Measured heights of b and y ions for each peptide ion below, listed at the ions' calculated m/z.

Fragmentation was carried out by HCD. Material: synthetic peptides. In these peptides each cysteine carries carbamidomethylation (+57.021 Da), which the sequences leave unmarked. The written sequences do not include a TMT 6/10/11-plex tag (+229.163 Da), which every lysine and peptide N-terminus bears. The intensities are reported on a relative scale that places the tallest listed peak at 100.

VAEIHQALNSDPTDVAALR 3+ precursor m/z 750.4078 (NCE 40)
175.119 19 y_1+
288.203 3 y_2+
329.239 11 b_1+
359.240 4 y_3+
390.234 26 b_5++
400.276 14 b_2+
430.277 5 y_4+
454.264 25 b_6++
489.782 9 b_7++
529.318 100 b_3+
546.324 2 b_8++
642.402 72 b_4+
704.375 1 b_11++
745.420 3 y_7+
779.461 16 b_5+
842.473 58 y_8+
907.520 1 b_6+
957.500 3 y_9+
1044.532 4 y_10+
1158.575 5 y_11+
1271.659 3 y_12+
1342.696 4 y_13+

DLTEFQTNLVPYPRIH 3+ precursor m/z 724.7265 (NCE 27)
156.077 2 y_1+
391.719 13 y_6++
441.253 4 y_7++
458.281 1 b_2+
522.315 9 y_4+
559.329 3 b_3+
685.378 2 y_5+
688.371 22 b_4+
782.431 100 y_6+
835.440 10 b_5+
881.499 12 y_7+
963.498 11 b_6+
994.583 3 y_8+
1009.051 1 b_15++
1064.546 3 b_7+
1108.626 2 y_9+
1178.589 7 b_8+
1209.674 1 y_10+
1291.673 4 b_9+
1390.742 3 b_10+

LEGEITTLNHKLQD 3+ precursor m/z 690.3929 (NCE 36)
134.045 6 y_1+
262.103 7 y_2+
343.254 21 b_1+
435.256 29 y_5++
472.297 13 b_2+
492.277 18 y_6++
529.318 9 b_3+
658.361 100 b_4+
669.367 23 b_10++
732.445 58 y_4+
771.445 54 b_5+
847.996 8 b_11++
869.504 34 y_5+
872.493 31 b_6+
973.540 34 b_7+
983.547 41 y_6+
1086.624 13 b_8+
1096.631 9 y_7+
1197.679 8 y_8+
1200.667 24 b_9+

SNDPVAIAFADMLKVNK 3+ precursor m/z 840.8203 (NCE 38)
317.202 5 b_1+
376.276 16 y_1+
431.245 5 b_2+
473.826 6 y_4++
490.319 17 y_2+
530.368 4 y_5++
546.272 100 b_3+
589.387 17 y_3+
595.888 42 y_6++
643.325 5 b_4+
653.402 3 y_7++
688.920 5 y_8++
742.393 10 b_5+
762.455 7 y_9++
797.973 8 y_10++
813.430 26 b_6+
854.515 7 y_11++
890.034 5 y_12++
926.514 10 b_7+
939.568 2 y_13++
946.645 8 y_4+
966.537 12 b_14++
988.094 27 y_14++
997.552 7 b_8+
1016.071 3 b_15++
1190.770 3 y_6+
1330.684 4 b_11+
1376.834 4 y_8+
1523.902 6 y_9+
1594.939 3 y_10+

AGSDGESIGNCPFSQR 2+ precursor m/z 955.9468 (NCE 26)
175.119 14 y_1+
301.207 18 b_1+
303.178 3 y_2+
358.229 5 b_2+
390.210 6 y_3+
445.261 7 b_3+
560.288 100 b_4+
617.309 11 b_5+
634.331 17 y_5+
746.352 22 b_6+
777.336 4 y_14++
794.361 6 y_6+
833.384 10 b_7+
946.468 30 b_8+
965.426 22 y_8+
1003.489 7 b_9+
1078.510 6 y_9+
1117.532 11 b_10+
1165.542 22 y_10+
1277.563 16 b_11+
1294.584 4 y_11+
1351.606 80 y_12+
1466.633 3 y_13+
1521.684 5 b_13+
1553.665 5 y_14+
1608.716 4 b_14+
1610.686 11 y_15+
1736.775 5 b_15+